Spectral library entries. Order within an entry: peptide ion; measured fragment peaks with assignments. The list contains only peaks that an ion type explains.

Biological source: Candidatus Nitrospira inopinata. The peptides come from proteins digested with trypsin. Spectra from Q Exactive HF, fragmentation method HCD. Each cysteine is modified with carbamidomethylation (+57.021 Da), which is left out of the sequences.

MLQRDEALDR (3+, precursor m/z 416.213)
(102.056 1349) "imm E"
(104.054 3423) "imm M"
(112.087 1025) "imm R-NH3"
(158.093 1601) "y1-NH3"
(175.119 10000) "y1"
(217.138 2884) "a2"
(403.231 665) "y3"
(474.269 813) "y4"
(492.750 686) "y8-H2O++"
(493.240 899) "y8-NH3++"
(501.753 3908) "y8++"
(558.295 4856) "y9++"
(603.311 718) "y5"
(718.337 790) "y6"
Est. probability: 99%

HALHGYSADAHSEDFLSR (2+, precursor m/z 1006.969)
(175.119 2142) "y1"
(181.109 1902) "a2"
(195.088 718) "int(HG)"
(209.104 10000) "b2"
(223.156 995) "int(LH-CO)"
(251.150 1694) "int(LH)"
(262.152 840) "y2"
(304.177 8654) "b3-H2O"
(308.173 727) "int(LHG)"
(322.188 4910) "b3"
(358.151 503) "int(HGY)"
(375.235 600) "y3"
(431.252 2609) "a4"
(459.247 3258) "b4"
(516.269 951) "b5"
(522.304 7473) "y4"
(637.330 1684) "y5"
(651.336 1274) "a6"
(679.331 1566) "b6"
(746.317 455) "b14++"
(748.353 532) "b7-H2O"
(749.341 431) "y13++"
(766.370 1030) "b7"
(777.845 1763) "y14++"
(819.388 441) "b8-H2O"
(837.370 1320) "y15-H2O++"
(846.375 5973) "y15++"
(853.405 2392) "y7"
(902.917 3894) "y16++"
(938.435 2188) "y17++"
(952.427 2623) "b9"
(990.463 2892) "y8"
(997.961 3219) "precursor-H2O++"
(1023.466 739) "b10"
(1061.502 7798) "y9"
(1160.521 949) "b11"
(1176.529 2020) "y10"
(1247.566 2093) "b12"
(1334.598 4426) "y12"
(1491.629 1237) "b14"
(1497.661 2890) "y13"
(1536.669 607) "y14-H2O"
(1554.684 9637) "y14"
(1674.724 427) "y15-NH3"
(1691.744 5392) "y15"
(1804.825 1923) "y16"
Est. probability: 99%

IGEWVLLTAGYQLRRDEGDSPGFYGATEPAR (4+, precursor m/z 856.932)
(242.114 920) "int(SPG)"
(258.160 796) "int(WV-CO)"
(286.155 787) "int(WV)"
(300.156 2966) "b3"
(316.130 771) "int(EW)"
(326.183 1529) "y3-NH3"
(343.210 4245) "y3"
(373.152 2184) "int(GEW)"
(458.241 1163) "a4"
(472.220 1230) "int(GEWV)"
(472.252 1194) "y4"
(486.235 1930) "b4"
(557.312 825) "a5"
(573.300 3835) "y5"
(585.304 1755) "b5"
(644.333 2008) "y6"
(701.359 9005) "y7"
(864.420 2671) "y8"
(872.083 2368) "y24+++"
(909.777 4694) "y25+++"
(947.471 10000) "y26+++"
(980.493 6383) "y27+++"
(1042.522 5725) "y28+++"
(1085.536 1264) "y29+++"
(1087.060 1749) "b19++"
(1104.543 5758) "y30+++"
(1130.572 727) "b20++"
(1165.563 877) "y11"
(1207.610 2787) "b22++"
(1252.599 4202) "y12"
(1281.147 2717) "b23++"
(1299.115 787) "y24-NH3++"
Est. probability: 99%

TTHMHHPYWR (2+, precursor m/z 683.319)
(110.072 6289) "imm H"
(159.092 364) "imm W"
(175.108 417) "a2"
(175.119 2654) "y1"
(235.119 333) "int(HP)"
(239.114 403) "int(TH)"
(241.112 591) "int(HM-CO)"
(247.131 728) "int(HH-CO)"
(261.123 378) "int(PY)"
(269.107 2529) "int(HM)"
(275.126 981) "int(HH)"
(322.152 2184) "b3-H2O"
(340.162 5181) "b3"
(344.173 560) "y2-NH3"
(361.199 671) "y2"
(379.691 395) "y5++"
(406.166 1071) "int(HMH)"
(443.208 679) "a4"
(448.220 661) "y6++"
(471.203 1876) "b4"
(513.741 535) "y7++"
(524.261 552) "y3"
(543.226 481) "int(HMHH)"
(580.267 1318) "a5"
(582.271 2988) "y8++"
(590.251 406) "b5-H2O"
(604.288 1086) "y4-NH3"
(608.262 1364) "b5"
(621.315 10000) "y4"
(632.793 610) "y9++"
(674.310 367) "precursor-H2O++"
(717.327 1151) "a6"
(741.347 520) "y5-NH3"
(745.321 1130) "b6"
(758.375 6494) "y5"
(878.407 312) "y6-NH3"
(895.433 7593) "y6"
(1026.474 4392) "y7"
(1163.526 798) "y8"
Est. probability: 99%

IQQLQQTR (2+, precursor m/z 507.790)
(84.045 700) "imm Q-NH3"
(86.097 10000) "imm L/I"
(101.072 945) "imm Q"
(112.088 493) "imm R-NH3"
(158.093 409) "y1-NH3"
(175.119 2330) "y1"
(214.155 487) "a2"
(225.124 1346) "b2-NH3"
(229.130 495) "int(QQ-CO)"
(242.150 2627) "b2"
(257.125 356) "int(QQ)"
(276.167 698) "y2"
(323.189 208) "y5++"
(353.182 660) "b3-NH3"
(370.210 817) "b3"
(378.212 678) "y6-H2O++"
(404.226 1036) "y3"
(442.242 2263) "y7-H2O++"
(515.259 416) "y4-NH3"
(532.285 2069) "y4"
(645.369 2708) "y5"
(755.422 425) "y6-H2O"
(756.401 936) "y6-NH3"
(773.428 6089) "y6"
(884.460 841) "y7-NH3"
(901.489 517) "y7"
Est. probability: 99%

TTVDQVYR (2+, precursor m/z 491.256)
(72.082 7705) "imm V"
(74.061 2783) "a1"
(84.045 1116) "imm Q-NH3"
(101.072 798) "imm Q"
(112.088 772) "imm R-NH3"
(136.076 841) "imm Y"
(158.093 556) "y1-NH3"
(173.129 2568) "int(TV-CO)"
(175.109 7393) "a2"
(175.120 4683) "y1"
(185.092 4719) "b2-H2O"
(201.124 850) "int(TV)"
(203.103 4905) "b2"
(215.103 623) "int(VD)"
(244.093 973) "int(DQ)"
(284.160 1111) "b3-H2O"
(321.156 1085) "y2-NH3"
(338.183 1721) "y2"
(343.162 1459) "int(VDQ)"
(437.251 1672) "y3"
(547.303 521) "y4-H2O"
(548.283 909) "y4-NH3"
(565.310 6216) "y4"
(663.313 558) "y5-NH3"
(680.337 10000) "y5"
(779.406 9058) "y6"
(880.451 768) "y7"
Est. probability: 99%